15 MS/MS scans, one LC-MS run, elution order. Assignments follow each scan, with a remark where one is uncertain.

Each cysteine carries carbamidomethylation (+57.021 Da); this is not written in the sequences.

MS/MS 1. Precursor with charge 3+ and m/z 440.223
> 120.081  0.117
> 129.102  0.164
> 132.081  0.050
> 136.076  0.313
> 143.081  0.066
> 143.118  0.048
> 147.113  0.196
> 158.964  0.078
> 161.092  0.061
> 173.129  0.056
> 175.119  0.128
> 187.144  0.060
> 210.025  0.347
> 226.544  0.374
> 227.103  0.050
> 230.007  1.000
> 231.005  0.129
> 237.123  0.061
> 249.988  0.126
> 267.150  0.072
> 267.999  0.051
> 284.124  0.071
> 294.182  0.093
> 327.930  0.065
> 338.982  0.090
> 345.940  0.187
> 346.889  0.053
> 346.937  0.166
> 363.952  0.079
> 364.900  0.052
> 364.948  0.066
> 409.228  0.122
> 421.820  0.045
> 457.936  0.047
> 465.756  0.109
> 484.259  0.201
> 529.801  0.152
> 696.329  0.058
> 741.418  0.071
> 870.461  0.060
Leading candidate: STYPEGFKPHR
Confidence: 85%
Elemental formula: C60H87N17O17
Monoisotopic mass: 1317.6466 Da
Peptide ends: one end was not made by the enzyme
Fragment matches:
175.119  y1 +R
409.228  y3 +PH
741.418  y6 +GFK
870.461  y7 +E
484.259  y8^2+ +P
161.092  a2
284.124  int(PEG)
120.081  Imm-F
136.076  Imm-Y

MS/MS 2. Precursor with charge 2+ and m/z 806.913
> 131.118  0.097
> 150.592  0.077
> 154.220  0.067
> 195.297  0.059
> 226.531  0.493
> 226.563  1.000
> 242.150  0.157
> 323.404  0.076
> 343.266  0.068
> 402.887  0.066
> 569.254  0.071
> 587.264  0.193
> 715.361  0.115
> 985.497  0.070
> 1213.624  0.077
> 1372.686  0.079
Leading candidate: IQSADLAAQKPGEAVD
Confidence: 90%
Elemental formula: C68H113N19O26
Monoisotopic mass: 1611.8104 Da
Peptide ends: one end was not made by the enzyme
Fragment matches:
587.264  y6
715.361  y7 +K
985.497  y10 +AAQ
1213.624  y12 +DL
242.150  b2 +IQ
569.254  y6-H2O

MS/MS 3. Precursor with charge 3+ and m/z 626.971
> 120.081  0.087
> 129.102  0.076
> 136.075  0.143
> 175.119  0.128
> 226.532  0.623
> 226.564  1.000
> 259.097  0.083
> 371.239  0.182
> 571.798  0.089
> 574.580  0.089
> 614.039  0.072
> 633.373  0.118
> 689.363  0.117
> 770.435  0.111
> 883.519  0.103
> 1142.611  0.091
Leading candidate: GGVDSSAYSGDIHYVPVR
Confidence: 90%
Elemental formula: C82H123N23O28
Monoisotopic mass: 1877.8908 Da
Peptide ends: one end was not made by the enzyme
Fragment matches:
175.119  y1 +R
371.239  y3 +PV
633.373  y5 +YV
770.435  y6 +H
883.519  y7 +I
1142.611  y10 +SGD
571.798  y10^2+
136.075  Imm-Y

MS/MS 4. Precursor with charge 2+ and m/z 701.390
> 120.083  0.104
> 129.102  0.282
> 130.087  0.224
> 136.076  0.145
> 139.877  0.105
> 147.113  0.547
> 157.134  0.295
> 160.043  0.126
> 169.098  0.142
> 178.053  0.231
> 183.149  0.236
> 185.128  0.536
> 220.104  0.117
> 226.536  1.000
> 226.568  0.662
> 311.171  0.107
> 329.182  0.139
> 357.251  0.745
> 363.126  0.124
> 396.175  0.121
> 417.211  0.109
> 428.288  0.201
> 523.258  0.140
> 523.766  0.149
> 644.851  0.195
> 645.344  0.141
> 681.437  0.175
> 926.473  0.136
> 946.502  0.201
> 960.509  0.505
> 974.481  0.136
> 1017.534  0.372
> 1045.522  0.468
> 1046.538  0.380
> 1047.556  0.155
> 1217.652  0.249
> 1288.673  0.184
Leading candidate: IASGIGEAPGVAPLK with a sodium ion in place of a proton (+21.982 Da); the site is not settled
Confidence: 90%
Fragment matches:
147.113  y1 +K
357.251  y3 +PL
428.288  y4 +A
681.437  y7 +PGV
960.509  y10 +GE[+21.9819]A
1217.652  y13 +SGI
1288.673  y14 +A
644.851  y14^2+
185.128  b2 +IA
329.182  b4 +SG
974.481  b11
1045.522  b12 +A
129.102  y1-H2O
130.087  y1-NH3
311.171  b4-H2O
157.134  a2
946.502  a11
1017.534  a12
169.098  int(AP)

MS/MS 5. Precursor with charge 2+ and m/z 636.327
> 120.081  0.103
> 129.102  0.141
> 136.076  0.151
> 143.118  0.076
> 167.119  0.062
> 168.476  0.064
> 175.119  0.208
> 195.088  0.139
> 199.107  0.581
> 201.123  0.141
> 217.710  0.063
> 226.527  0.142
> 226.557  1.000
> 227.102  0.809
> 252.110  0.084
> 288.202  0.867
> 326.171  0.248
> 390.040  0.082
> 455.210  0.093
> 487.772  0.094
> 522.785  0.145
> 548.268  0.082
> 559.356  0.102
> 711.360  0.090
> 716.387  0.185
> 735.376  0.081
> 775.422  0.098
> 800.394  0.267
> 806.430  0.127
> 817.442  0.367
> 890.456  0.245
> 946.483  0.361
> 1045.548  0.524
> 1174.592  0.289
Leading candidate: PEVETELADIR
Confidence: 99%
Elemental formula: C54H90N14O21
Monoisotopic mass: 1270.6405 Da
Peptide ends: one end was not made by the enzyme
Fragment matches:
175.119  y1 +R
288.202  y2 +I
716.387  y6
817.442  y7 +T
946.483  y8 +E
1045.548  y9 +V
1174.592  y10 +E
227.102  b2 +PE
326.171  b3 +V
455.210  b4 +E
199.107  a2

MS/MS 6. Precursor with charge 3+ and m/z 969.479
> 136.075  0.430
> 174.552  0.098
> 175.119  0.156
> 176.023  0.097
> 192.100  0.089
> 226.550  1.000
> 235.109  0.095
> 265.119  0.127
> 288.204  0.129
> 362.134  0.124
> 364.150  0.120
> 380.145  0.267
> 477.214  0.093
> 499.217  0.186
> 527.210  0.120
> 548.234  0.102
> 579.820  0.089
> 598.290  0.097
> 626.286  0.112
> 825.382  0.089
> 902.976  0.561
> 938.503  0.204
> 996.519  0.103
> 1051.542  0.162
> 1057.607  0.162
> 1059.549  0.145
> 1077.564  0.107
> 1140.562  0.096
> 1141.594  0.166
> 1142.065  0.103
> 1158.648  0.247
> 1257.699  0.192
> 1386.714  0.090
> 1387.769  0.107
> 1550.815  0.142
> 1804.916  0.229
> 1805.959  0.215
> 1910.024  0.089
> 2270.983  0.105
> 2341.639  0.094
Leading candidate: YTDFVYQNAPGTYEVTSPTNKIE[+14.0157]VR
Confidence: 20%
Next best: YTDFVYQNAPGTYEVTSPTNK[+14.0157]IEVR - 10%
Fragment matches for the first candidate:
175.119  y1 +R
1057.607  y9
1158.648  y10 +T
579.820  y10^2+
1257.699  y11 +V
1804.916  y16
902.976  y16^2+
938.503  y17^2+ +A
1059.549  y19^2+ +QN
265.119  b2 +YT
380.145  b3 +D
527.210  b4 +F
626.286  b5 +V
362.134  b3-H2O
499.217  a4
598.290  a5
364.150  int(TDF)
548.234  int(PGTYE)
136.075  Imm-Y

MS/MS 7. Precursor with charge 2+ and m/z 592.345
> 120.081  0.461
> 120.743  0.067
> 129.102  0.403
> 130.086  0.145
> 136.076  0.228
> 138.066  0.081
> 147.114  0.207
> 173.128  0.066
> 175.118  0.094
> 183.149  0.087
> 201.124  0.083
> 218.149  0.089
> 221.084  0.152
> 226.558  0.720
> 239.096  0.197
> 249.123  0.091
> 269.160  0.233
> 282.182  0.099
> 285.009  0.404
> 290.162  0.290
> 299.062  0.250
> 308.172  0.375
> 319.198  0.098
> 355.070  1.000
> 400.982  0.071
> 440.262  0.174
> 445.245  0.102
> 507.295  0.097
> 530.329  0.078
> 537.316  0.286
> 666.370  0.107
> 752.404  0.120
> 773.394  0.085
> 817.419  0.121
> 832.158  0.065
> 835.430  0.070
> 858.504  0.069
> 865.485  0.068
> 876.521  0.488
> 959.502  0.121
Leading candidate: GLHPLAYLTAK
Confidence: 99%
Elemental formula: C56H90N14O14
Monoisotopic mass: 1182.6761 Da
Peptide ends: one end was not made by the enzyme
Fragment matches:
147.114  y1 +K
218.149  y2 +A
319.198  y3 +T
666.370  y6 +AYL
876.521  y8 +PL
507.295  y9^2+ +H
308.172  b3 +GLH
752.404  b7
865.485  b8 +L
129.102  y1-H2O
130.086  y1-NH3
201.124  y2-NH3
858.504  y8-H2O
290.162  b3-H2O
282.182  int(PLA)
445.245  int(PLAY)
136.076  Imm-Y

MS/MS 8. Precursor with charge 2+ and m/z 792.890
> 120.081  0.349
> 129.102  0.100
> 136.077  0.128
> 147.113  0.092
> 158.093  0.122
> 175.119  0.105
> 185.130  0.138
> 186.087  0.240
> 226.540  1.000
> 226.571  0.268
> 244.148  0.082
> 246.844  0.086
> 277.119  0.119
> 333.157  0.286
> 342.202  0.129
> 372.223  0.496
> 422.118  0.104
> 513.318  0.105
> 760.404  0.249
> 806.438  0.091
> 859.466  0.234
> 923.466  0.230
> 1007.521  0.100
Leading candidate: NAFETVYGLAM[+15.9949]PGAK
Confidence: 90%
Elemental formula: C71H109N17O22S
Monoisotopic mass: 1583.7654 Da
Peptide ends: one end was not made by the enzyme
Fragment matches:
147.113  y1 +K
372.223  y4 +PGA
760.404  y8
923.466  y9 +Y
186.087  b2 +NA
333.157  b3 +F
129.102  y1-H2O
859.466  y9-CH4SO
158.093  a2
185.130  int(LA)
277.119  int(FE)
120.081  Imm-F
136.077  Imm-Y

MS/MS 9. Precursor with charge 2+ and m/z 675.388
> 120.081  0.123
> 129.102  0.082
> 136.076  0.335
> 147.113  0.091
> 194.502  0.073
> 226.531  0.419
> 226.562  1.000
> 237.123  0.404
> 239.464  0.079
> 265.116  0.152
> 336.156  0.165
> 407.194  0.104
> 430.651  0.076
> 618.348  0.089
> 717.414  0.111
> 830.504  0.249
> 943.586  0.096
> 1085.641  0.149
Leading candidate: TYAAILVAE[+14.0157]GSLK
Confidence: 85%
Elemental formula: C62H104N14O19
Monoisotopic mass: 1348.7602 Da
Fragment matches:
147.113  y1 +K
618.348  y6
717.414  y7 +V
830.504  y8 +L
943.586  y9 +I
1085.641  y11 +AA
265.116  b2 +TY
336.156  b3 +A
407.194  b4 +A
129.102  y1-H2O
237.123  a2
136.076  Imm-Y

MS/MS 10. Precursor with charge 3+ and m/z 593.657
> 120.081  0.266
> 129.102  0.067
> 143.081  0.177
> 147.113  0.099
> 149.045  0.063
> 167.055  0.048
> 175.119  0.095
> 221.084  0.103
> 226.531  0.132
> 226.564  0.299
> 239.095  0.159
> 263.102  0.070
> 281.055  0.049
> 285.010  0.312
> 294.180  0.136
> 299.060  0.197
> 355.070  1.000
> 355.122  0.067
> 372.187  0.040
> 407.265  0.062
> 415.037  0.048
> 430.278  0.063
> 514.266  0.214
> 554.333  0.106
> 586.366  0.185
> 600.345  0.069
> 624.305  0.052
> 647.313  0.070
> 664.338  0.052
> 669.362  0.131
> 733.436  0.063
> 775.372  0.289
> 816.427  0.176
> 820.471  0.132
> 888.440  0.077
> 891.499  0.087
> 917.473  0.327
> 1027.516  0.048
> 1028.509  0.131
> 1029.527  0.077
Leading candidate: no confident match

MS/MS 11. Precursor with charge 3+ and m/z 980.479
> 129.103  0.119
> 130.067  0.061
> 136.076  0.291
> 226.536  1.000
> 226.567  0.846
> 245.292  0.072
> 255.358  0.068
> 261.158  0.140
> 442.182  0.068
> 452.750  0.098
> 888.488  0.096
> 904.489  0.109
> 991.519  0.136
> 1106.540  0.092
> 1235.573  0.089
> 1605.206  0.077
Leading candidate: LEEFKQLSSYISGGYEDSPSFQALNK picked at isotope +2
Confidence: 60%
Fragment matches:
261.158  y2 +NK
904.489  y8
452.750  y8^2+
991.519  y9 +S
1106.540  y10 +D
1235.573  y11 +E
888.488  b7
129.103  y1-H2O
136.076  Imm-Y

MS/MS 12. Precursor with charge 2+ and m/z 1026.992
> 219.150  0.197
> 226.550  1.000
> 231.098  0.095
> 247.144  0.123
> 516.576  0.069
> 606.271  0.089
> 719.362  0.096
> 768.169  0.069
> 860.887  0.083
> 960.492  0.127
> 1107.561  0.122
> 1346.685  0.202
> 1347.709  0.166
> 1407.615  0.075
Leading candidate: unidentified

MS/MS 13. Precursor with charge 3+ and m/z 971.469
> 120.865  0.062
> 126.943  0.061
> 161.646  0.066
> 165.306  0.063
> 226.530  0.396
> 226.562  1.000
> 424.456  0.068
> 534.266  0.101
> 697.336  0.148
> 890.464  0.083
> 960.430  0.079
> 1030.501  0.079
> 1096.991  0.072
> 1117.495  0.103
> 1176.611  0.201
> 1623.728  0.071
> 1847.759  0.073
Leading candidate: YGRIDSVVASAGIVENYSAFDYPFDR picked at isotope +1
Confidence: 60%
Fragment matches:
534.266  y4
697.336  y5 +Y
1117.495  y9
890.464  b8
1176.611  b12

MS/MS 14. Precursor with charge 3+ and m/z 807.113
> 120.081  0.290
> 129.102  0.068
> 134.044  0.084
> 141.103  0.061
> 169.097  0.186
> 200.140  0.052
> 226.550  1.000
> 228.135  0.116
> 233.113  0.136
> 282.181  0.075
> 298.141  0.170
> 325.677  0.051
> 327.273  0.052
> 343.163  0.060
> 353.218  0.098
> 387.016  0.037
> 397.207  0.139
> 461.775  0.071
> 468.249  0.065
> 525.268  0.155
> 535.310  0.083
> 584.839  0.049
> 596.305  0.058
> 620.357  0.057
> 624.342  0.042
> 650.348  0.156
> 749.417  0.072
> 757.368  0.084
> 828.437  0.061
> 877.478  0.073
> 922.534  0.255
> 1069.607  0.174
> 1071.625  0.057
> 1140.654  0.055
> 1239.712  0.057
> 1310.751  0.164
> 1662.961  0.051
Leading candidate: KLVGNPALEFVAAPALAPAEVQVD
Confidence: 90%
Elemental formula: C111H179N27O33
Monoisotopic mass: 2418.3159 Da
Peptide ends: one end was not made by the enzyme
Fragment matches:
134.044  y1 +D
233.113  y2 +V
757.368  y7
922.534  b9
461.775  b9^2+
1069.607  b10 +F
535.310  b10^2+
584.839  b11^2+ +V
1239.712  b12 +A
620.357  b12^2+
1310.751  b13 +A
1662.961  b17
343.163  y3-H2O
282.181  int(PAL)
298.141  int(PAE)
353.218  int(APAL)
397.207  int(PAEV)
525.268  int(PAEVQ)
120.081  Imm-F

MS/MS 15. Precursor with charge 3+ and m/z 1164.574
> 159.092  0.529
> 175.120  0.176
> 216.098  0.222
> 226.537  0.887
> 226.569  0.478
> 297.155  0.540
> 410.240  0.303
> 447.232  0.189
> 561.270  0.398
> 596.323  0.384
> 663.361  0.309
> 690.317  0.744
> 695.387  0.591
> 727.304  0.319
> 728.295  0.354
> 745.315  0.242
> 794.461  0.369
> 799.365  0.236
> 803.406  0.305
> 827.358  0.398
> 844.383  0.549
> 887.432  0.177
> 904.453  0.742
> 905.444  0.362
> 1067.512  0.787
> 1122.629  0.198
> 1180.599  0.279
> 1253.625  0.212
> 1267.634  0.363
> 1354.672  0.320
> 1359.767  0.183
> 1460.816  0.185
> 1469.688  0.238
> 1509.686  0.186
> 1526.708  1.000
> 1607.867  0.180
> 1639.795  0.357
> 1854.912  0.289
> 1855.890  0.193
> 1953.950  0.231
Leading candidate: unidentified

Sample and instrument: The sample material stems from Fomitopsis pinicola. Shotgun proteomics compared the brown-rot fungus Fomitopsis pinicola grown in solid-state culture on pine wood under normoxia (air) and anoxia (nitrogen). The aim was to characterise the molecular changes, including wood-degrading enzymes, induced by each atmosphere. Peptides were generated by digestion with trypsin. For these measurements the instrument was Orbitrap Exploris 480.